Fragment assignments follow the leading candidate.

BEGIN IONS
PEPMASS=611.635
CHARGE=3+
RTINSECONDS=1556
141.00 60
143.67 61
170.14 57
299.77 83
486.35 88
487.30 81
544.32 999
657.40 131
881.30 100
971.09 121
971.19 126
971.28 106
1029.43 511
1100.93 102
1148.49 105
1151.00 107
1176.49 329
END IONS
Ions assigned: {"y4": 487.30, "y5": 544.32, "y6": 657.40, "b9": 1029.43, "b10": 1176.49}
Call: LQYEHGDADFIGLAQR
Confidence in the match: probable
Modifications: none; Elemental formula: C81H121N23O26; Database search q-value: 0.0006; Protein's organism: Spironucleus salmonicida

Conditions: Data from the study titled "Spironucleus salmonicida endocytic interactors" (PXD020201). Sampled organism(s): Spironucleus salmonicida. Sample conditions: extract: native anti-HA co-immunoprecipitation eluate. Peptides were generated by digestion with trypsin. The data come from Orbitrap Fusion Lumos.